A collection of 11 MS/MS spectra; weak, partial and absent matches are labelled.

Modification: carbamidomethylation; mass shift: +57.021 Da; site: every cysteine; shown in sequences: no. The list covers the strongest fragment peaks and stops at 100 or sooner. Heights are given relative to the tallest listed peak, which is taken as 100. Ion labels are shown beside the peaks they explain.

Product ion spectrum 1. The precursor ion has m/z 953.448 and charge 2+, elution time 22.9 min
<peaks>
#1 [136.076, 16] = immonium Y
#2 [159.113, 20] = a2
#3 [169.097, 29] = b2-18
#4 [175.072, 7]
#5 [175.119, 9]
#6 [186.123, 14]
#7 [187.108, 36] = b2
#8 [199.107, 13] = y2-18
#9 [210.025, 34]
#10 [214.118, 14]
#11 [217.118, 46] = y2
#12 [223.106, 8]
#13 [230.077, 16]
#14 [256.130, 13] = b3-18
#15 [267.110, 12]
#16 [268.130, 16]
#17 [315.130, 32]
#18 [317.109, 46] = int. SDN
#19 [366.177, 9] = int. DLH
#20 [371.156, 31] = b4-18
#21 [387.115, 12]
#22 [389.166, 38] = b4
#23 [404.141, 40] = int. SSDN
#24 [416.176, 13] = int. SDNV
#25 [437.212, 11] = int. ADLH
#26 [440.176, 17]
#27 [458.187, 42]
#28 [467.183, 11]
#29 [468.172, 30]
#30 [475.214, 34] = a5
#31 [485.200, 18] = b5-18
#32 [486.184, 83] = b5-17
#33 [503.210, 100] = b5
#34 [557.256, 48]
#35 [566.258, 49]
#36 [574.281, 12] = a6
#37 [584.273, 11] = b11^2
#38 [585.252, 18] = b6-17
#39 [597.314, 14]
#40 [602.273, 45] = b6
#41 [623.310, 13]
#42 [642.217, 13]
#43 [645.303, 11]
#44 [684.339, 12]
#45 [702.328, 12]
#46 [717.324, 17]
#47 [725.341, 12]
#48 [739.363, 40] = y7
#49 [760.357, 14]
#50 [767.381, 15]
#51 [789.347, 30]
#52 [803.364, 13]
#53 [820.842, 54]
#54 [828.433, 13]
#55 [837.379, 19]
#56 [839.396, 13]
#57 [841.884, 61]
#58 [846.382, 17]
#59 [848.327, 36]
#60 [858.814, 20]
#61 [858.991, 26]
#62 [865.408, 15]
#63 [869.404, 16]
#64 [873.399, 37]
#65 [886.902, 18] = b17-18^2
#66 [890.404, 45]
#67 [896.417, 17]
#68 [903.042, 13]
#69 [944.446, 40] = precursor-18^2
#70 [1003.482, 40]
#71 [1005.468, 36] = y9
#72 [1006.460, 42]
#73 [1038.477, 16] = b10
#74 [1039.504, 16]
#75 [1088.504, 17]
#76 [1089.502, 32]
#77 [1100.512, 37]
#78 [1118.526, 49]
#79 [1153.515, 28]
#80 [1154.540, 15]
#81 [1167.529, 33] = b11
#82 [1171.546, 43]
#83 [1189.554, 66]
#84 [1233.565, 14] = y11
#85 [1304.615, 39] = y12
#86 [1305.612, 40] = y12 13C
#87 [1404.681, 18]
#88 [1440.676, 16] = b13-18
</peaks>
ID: VSSDNVADLHEKYSGSTP
Reliability: 99%
Could also be: none close
Modified residues: none
Molecular formula: C80H124N22O32
Precursor neutral mass: 1904.881 Da
Residues whose order the peaks leave open: V1-S2, S3-D4, D8-L9, K12-S16, T17-P18

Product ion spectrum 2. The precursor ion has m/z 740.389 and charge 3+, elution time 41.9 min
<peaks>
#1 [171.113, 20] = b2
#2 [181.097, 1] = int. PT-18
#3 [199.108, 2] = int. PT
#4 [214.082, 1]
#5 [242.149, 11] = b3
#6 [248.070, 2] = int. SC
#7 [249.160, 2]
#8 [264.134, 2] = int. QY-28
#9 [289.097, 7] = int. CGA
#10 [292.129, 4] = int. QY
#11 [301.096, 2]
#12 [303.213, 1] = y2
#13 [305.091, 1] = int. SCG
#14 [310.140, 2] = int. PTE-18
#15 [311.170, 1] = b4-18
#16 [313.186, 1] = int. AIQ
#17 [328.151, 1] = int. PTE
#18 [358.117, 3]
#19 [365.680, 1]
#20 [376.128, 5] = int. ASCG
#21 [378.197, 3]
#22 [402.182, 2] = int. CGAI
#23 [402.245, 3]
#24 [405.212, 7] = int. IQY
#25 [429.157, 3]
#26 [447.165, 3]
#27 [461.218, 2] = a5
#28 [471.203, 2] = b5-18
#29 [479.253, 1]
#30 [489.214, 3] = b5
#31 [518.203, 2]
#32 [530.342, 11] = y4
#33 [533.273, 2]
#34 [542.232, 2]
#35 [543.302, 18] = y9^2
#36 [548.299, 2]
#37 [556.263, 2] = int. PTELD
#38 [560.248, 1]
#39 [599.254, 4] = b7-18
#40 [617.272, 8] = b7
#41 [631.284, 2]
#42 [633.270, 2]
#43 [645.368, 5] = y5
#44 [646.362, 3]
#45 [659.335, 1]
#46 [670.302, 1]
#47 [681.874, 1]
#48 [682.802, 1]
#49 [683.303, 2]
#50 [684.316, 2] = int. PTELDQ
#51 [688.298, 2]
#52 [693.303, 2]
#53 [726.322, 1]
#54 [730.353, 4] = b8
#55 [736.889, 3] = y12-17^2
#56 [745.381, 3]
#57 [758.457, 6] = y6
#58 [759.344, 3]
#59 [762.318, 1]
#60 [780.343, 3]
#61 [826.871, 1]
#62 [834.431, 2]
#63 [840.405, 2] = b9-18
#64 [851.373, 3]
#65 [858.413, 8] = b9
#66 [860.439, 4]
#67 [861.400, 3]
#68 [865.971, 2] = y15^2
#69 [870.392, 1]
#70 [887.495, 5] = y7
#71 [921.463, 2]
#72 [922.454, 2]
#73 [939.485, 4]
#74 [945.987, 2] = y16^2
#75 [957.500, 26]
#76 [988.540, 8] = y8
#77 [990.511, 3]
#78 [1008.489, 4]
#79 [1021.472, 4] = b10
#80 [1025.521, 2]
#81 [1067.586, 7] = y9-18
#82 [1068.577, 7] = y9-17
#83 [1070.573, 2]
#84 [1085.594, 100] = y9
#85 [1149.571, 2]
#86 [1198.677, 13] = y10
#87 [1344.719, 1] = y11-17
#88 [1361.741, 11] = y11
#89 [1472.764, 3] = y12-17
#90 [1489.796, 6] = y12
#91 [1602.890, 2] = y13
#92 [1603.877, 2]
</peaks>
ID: VAASCGAIQYIPTELDQVRK
Reliability: 99%
Could also be: none close
Modified residues: only the fixed ones
Molecular formula: C96H159N27O31S
Precursor neutral mass: 2218.145 Da
Residues whose order the peaks leave open: V1-A2, G6-A7, Q17-V18, R19-K20

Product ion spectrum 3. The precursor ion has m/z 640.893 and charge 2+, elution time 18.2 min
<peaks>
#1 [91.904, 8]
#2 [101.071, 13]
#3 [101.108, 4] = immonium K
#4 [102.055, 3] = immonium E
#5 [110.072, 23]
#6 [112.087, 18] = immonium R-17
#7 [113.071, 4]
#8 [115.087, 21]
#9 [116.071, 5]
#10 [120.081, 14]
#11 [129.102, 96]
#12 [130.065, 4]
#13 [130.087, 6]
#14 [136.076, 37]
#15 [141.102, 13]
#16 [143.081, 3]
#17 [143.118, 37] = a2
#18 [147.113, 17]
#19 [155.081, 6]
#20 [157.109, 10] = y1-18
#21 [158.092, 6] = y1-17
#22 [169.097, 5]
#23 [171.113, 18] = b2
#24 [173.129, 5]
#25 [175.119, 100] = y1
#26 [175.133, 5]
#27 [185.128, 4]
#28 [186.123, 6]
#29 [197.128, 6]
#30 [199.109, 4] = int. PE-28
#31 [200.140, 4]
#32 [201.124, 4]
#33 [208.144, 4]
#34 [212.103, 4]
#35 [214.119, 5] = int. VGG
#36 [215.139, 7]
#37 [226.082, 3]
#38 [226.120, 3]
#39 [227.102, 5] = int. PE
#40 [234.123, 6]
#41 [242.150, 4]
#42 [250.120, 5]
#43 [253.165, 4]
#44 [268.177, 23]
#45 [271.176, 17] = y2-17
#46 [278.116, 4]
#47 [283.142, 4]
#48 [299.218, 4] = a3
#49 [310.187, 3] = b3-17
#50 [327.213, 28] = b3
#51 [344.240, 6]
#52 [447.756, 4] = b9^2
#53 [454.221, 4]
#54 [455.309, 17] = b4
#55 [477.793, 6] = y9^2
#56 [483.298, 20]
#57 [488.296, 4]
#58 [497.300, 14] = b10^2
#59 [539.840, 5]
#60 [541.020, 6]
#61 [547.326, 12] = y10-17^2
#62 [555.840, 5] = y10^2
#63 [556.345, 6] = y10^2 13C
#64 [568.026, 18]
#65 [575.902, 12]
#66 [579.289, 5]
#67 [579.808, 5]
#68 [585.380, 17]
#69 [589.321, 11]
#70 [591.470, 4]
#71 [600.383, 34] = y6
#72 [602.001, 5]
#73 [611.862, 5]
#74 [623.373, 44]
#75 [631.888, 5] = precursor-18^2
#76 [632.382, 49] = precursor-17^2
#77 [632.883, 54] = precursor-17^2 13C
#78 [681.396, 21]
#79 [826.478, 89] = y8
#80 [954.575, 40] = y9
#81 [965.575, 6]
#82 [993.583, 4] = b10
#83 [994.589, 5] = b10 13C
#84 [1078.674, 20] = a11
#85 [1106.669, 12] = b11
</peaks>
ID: GLRKPEVGGVIR
Reliability: 99%
Could also be: none close
Modified residues: none
Molecular formula: C56H101N19O15
Precursor neutral mass: 1279.771 Da
Residues whose order the peaks leave open: G1-L2, P5-E6, V7-G9

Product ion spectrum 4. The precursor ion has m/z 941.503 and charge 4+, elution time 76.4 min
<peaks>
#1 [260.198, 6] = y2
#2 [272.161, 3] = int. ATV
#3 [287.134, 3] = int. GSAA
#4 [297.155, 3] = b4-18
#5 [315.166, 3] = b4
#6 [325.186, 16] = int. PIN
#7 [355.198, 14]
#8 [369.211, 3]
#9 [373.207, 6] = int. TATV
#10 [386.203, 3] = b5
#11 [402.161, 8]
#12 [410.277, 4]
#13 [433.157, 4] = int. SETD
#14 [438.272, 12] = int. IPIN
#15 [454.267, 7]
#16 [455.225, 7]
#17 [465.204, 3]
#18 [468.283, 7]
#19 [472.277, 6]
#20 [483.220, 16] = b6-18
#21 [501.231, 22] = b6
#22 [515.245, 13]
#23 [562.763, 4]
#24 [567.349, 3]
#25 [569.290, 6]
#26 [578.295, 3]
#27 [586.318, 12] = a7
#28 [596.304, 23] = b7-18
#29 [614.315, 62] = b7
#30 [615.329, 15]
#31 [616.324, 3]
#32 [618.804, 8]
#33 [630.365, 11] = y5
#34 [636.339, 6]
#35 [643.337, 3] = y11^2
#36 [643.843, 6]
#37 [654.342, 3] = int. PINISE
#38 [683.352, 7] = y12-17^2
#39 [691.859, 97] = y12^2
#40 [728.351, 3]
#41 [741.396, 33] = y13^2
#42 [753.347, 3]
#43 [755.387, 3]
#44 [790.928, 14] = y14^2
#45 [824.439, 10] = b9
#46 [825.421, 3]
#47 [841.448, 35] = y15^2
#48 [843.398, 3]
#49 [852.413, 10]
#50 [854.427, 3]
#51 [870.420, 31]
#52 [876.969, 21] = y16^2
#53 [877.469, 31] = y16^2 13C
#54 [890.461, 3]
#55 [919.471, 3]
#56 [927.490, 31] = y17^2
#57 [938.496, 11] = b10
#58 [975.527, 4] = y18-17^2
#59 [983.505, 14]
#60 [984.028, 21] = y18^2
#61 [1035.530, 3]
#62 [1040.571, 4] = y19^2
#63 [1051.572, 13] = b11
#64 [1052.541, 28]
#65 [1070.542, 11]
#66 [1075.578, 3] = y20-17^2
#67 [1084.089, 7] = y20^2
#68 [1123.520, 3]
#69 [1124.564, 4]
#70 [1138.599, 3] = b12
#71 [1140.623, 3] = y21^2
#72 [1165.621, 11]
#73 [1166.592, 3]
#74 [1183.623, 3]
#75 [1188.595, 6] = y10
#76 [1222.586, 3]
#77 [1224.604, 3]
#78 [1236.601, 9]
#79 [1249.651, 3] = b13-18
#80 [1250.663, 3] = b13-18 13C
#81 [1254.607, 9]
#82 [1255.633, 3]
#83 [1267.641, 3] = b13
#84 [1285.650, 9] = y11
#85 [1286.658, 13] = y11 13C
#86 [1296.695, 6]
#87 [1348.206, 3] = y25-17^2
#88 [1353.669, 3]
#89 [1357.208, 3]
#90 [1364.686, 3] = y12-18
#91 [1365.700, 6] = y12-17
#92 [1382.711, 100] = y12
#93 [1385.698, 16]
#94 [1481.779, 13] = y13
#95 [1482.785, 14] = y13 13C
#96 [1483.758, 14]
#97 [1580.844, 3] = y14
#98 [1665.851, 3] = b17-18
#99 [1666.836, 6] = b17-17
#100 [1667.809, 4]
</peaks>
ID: VGSAADIPINISETDLSLLTATVVPPSGREEPCLLK
Reliability: 99%
Could also be: none close
Modified residues: only the fixed ones
Molecular formula: C164H276N42O56S
Precursor neutral mass: 3761.983 Da
Residues whose order the peaks leave open: V1-A4, P8-I9, T14-D15, S27-E31, P32-L34, L35-K36

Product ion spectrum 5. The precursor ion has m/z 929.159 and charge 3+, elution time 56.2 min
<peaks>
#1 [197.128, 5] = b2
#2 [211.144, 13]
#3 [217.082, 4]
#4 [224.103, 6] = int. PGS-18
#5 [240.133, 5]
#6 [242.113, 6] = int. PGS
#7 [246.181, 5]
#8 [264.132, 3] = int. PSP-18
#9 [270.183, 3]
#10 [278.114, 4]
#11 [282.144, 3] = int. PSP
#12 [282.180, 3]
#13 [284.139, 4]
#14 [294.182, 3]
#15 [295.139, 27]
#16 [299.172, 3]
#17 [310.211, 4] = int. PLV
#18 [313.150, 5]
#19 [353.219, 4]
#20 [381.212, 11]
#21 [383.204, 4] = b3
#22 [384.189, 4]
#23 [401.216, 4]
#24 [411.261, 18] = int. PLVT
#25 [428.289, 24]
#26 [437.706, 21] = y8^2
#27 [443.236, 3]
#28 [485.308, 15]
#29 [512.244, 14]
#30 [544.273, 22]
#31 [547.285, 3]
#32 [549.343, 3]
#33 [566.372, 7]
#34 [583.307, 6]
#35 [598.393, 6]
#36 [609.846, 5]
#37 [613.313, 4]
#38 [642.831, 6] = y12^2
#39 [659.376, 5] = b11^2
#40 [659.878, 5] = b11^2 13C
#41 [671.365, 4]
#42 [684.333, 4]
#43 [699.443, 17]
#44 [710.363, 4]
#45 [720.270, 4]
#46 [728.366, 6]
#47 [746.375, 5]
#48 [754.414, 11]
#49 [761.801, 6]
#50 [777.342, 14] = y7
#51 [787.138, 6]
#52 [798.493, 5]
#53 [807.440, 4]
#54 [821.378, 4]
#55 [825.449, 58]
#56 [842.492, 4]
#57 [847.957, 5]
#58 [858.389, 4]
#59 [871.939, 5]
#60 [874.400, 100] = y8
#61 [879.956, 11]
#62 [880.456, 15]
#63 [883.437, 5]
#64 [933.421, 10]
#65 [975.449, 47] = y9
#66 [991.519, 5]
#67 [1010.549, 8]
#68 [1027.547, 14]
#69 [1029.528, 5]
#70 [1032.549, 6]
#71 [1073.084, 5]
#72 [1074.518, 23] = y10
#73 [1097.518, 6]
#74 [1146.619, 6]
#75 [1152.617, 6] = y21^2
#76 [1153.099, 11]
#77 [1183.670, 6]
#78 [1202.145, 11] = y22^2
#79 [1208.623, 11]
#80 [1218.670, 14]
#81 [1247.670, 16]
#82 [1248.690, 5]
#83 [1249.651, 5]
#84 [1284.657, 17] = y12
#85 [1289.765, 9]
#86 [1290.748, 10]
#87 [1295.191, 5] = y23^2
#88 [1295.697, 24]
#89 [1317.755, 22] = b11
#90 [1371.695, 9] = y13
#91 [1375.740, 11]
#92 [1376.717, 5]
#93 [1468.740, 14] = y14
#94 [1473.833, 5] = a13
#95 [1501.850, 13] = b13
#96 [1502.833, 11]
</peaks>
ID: VPWVCPRPLVLPSPLVTPGSNSQER
Reliability: 80%
Could also be: VPWVCPRPLLVPSPLVTPGSNSQER, probability 5%
The order of two neighbouring residues is in doubt.
Precursor neutral mass: 2784.455 Da

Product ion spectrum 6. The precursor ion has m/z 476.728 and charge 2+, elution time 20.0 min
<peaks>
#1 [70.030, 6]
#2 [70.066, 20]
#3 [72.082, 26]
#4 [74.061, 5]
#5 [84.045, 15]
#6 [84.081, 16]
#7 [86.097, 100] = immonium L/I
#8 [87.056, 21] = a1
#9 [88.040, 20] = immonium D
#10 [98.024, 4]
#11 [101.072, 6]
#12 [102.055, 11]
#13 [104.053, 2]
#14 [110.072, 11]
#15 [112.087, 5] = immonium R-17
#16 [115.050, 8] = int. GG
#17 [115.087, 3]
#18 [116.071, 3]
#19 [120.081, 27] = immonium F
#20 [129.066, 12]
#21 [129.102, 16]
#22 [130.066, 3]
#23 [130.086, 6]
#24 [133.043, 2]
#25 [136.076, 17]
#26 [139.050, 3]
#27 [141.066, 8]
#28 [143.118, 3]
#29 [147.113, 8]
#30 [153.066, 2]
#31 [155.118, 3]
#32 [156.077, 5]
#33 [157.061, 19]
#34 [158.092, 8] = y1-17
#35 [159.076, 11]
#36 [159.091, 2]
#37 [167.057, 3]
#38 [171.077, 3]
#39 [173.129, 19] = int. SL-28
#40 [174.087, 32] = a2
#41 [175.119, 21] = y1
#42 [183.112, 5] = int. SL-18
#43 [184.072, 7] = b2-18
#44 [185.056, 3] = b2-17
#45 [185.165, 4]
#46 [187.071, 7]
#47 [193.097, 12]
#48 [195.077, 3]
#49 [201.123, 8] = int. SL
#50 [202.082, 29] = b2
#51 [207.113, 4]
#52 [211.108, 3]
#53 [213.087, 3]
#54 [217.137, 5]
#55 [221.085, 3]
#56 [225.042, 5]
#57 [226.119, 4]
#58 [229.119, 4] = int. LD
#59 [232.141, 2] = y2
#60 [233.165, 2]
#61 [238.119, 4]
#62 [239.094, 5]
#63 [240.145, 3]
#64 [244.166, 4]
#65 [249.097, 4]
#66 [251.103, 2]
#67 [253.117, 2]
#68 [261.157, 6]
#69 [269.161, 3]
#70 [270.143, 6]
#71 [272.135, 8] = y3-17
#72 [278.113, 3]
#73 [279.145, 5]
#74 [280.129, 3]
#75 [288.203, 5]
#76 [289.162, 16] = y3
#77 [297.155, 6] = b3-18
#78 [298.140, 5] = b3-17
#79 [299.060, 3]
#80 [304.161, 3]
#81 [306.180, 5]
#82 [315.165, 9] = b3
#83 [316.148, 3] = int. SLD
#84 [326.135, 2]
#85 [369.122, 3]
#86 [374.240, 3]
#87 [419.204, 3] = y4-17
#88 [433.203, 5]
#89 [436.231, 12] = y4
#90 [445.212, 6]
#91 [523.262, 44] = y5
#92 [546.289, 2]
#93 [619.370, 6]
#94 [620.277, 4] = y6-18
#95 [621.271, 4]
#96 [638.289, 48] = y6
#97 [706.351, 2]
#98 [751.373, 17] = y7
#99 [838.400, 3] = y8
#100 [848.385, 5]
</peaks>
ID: NSLDSFGGR
Reliability: 99%
Could also be: none close
Modified residues: none
Molecular formula: C39H61N13O15
Precursor neutral mass: 951.441 Da
Residues whose order the peaks leave open: none

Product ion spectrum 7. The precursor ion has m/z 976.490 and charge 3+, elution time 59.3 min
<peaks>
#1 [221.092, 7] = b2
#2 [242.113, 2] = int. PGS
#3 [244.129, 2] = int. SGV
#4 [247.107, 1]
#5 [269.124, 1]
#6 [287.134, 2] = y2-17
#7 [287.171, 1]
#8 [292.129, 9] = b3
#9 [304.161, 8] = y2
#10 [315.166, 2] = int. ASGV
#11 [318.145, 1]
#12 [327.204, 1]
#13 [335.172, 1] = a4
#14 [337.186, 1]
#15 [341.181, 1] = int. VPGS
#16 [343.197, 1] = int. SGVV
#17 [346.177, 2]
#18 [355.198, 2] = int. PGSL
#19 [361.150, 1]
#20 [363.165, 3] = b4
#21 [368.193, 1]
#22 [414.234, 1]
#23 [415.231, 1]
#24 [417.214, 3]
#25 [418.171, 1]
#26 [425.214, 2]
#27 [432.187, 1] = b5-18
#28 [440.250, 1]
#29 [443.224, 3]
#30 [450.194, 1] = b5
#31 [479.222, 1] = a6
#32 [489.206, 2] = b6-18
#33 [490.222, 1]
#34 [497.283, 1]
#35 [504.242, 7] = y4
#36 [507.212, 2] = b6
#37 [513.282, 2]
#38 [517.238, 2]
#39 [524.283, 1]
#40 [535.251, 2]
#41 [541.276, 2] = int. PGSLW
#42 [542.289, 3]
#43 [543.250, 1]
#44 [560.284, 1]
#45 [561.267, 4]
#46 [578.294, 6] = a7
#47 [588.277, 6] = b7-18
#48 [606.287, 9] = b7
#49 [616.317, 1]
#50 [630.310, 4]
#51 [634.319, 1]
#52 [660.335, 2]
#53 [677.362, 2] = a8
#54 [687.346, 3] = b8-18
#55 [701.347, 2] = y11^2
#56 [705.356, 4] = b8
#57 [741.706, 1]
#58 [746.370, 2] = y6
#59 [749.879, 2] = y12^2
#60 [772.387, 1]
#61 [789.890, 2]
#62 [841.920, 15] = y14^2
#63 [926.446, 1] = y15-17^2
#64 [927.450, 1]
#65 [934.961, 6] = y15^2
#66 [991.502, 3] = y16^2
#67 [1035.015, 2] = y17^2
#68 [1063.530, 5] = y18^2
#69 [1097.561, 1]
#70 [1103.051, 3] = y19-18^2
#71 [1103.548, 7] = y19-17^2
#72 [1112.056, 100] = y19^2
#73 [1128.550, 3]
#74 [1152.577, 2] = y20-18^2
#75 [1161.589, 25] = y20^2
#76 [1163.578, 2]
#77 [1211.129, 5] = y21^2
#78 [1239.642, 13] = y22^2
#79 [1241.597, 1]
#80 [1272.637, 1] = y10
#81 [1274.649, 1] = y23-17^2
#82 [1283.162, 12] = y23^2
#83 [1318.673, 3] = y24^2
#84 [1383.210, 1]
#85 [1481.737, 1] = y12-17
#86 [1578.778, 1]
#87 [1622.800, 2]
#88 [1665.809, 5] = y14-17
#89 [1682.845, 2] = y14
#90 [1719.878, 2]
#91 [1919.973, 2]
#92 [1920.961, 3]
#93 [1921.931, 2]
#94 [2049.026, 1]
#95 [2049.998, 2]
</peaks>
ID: YGAASGVVPGSLWPSPEQLRELEAEER
Reliability: 99%
Could also be: none close
Modified residues: none
Molecular formula: C129H199N35O43
Precursor neutral mass: 2926.448 Da
Residues whose order the peaks leave open: Y1-G2, P14-S15, Q18-E21, L22-E23, A24-E25, E26-R27

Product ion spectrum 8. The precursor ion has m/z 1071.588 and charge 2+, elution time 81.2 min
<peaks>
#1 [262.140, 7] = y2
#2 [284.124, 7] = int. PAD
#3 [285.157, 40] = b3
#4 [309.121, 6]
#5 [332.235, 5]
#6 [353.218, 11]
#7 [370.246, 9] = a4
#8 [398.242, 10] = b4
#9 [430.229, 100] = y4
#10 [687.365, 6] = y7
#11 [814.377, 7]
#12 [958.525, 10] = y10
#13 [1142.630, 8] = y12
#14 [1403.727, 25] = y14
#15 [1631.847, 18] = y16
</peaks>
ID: IGNILDLCTALSALSGIPADK
Reliability: 90%
Could also be: none close
Modified residues: only the fixed ones
Molecular formula: C93H160N24O31S
Precursor neutral mass: 2141.161 Da
Residues whose order the peaks leave open: I1-N3, D6-L7, C8-T9, A10-L11, S12-L14, S15-I17, P18-A19, D20-K21

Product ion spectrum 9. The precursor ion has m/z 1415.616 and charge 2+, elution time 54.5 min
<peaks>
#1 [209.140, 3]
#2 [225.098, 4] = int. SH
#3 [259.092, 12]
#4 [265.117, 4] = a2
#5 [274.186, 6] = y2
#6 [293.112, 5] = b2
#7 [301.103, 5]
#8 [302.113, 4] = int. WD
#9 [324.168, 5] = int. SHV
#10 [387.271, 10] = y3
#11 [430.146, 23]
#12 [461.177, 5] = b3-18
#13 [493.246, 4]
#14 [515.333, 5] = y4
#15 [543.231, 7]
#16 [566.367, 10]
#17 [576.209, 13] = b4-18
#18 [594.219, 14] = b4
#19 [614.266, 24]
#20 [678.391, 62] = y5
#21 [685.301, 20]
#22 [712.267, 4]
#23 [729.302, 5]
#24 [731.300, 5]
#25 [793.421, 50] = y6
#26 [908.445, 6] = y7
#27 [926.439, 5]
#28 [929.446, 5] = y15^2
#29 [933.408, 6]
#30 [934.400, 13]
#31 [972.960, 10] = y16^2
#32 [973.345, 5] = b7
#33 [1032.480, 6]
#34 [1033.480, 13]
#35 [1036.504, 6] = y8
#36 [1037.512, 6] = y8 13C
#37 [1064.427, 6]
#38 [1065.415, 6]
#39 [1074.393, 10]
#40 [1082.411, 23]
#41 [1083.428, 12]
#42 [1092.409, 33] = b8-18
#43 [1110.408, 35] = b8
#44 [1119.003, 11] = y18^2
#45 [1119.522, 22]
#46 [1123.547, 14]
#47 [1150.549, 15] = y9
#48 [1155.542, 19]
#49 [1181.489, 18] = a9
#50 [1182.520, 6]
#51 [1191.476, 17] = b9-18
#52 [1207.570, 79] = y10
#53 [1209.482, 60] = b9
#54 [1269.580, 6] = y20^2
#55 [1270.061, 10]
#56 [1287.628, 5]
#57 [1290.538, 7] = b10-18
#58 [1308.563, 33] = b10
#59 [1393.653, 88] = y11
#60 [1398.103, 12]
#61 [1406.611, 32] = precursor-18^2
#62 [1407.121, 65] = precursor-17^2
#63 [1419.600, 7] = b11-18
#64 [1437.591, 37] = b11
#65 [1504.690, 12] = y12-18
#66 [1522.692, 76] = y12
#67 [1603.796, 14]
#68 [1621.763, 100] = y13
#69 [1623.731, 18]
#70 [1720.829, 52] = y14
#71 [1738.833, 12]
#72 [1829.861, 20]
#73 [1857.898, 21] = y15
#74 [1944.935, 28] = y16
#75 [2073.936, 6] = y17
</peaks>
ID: EYWDYESHVVEWGNQDDYQLVR
Reliability: 90%
Could also be: none close
Modified residues: none
Molecular formula: C128H172N32O42
Precursor neutral mass: 2829.217 Da
Residues whose order the peaks leave open: E1-Y2, W3-D4, V21-R22

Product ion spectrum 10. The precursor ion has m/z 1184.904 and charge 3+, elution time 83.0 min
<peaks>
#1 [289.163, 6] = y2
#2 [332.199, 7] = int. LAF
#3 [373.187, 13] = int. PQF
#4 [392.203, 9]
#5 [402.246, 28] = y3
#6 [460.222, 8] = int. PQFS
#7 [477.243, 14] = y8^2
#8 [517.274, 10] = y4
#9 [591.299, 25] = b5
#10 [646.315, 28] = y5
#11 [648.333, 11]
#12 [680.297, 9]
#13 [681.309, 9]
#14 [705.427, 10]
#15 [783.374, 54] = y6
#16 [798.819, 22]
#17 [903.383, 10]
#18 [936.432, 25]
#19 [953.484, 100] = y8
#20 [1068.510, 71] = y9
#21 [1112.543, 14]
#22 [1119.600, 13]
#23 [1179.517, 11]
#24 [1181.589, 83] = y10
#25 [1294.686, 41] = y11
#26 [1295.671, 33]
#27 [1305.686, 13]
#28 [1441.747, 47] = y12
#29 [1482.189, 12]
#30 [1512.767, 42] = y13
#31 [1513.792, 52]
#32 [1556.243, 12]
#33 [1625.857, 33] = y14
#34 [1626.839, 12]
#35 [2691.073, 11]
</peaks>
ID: FAPQFSGYQQQDCQELLAFLLDGLHEDLNR
Reliability: 90%
Could also be: none close
Modified residues: only the fixed ones
Molecular formula: C158H234N42O50S
Precursor neutral mass: 3551.690 Da
Residues whose order the peaks leave open: F1-F5, S6-L16, G23-L24, N29-R30

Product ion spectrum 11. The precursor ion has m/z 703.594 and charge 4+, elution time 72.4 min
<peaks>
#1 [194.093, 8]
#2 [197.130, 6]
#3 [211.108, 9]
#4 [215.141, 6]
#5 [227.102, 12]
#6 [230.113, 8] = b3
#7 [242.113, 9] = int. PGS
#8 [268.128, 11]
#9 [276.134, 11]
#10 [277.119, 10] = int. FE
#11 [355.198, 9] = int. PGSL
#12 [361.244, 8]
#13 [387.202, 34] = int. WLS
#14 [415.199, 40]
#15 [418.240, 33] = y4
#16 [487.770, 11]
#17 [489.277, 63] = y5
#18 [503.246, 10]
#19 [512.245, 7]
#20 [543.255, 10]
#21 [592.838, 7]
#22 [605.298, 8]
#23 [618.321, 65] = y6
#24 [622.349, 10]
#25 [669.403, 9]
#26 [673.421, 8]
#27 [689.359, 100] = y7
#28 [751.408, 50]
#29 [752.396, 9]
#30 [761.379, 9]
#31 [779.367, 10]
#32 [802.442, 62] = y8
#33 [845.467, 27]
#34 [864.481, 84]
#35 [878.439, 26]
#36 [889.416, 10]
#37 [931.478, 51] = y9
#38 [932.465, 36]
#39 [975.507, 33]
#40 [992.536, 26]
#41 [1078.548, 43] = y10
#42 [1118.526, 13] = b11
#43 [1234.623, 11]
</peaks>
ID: SAAPGSLGYQWLSDGSGVFEIAEASGVR
Reliability: 90%
Could also be: none close
Modified residues: none
Molecular formula: C124H187N33O42
Precursor neutral mass: 2810.347 Da
Residues whose order the peaks leave open: S1-A3, P4-W11, L12-V18, S25-R28

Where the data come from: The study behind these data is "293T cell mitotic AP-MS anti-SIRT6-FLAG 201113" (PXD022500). The sample was taken from Homo sapiens. Enzyme used for proteolysis: trypsin. MS/MS on Q Exactive HF, fragmentation by HCD.